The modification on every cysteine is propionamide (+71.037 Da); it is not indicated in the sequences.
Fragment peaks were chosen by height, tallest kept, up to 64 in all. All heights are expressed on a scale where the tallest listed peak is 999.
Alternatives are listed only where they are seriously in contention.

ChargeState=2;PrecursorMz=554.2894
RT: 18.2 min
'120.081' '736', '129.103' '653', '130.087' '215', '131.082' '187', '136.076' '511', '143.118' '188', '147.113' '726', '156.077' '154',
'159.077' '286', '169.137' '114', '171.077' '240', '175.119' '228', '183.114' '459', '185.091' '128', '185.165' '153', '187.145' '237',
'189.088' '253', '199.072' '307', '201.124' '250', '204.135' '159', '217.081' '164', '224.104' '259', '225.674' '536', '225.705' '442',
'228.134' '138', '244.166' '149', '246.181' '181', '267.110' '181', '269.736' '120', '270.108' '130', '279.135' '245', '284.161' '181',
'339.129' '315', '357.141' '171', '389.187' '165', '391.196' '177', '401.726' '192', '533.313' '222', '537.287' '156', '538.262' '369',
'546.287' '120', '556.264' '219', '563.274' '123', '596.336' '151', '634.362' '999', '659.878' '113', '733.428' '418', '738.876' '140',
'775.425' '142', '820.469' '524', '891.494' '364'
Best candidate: ESASVTCLVK (99%)
Elemental formula: C46H82N12O17S
Theoretical neutral mass: 1106.5642 Da
Cleavages seen: 7 of 9
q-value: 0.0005
Peak assignments:
m/z 634.362: y5
m/z 147.113: y1
m/z 129.103: y1-H2O
m/z 820.469: y7
m/z 733.428: y6
m/z 891.494: y8
m/z 199.072: b2-H2O
m/z 189.088: a2
m/z 533.313: y4
m/z 130.087: y1-NH3
m/z 401.726: y7-H2O^2
m/z 246.181: y2
m/z 357.141: b4-H2O
m/z 389.187: internal TCL
m/z 217.081: b2
m/z 270.108: b3-H2O

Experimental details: Proteolysis: trypsin. Mass spectrometer: Orbitrap Exploris 240. Fragmentation method: HCD.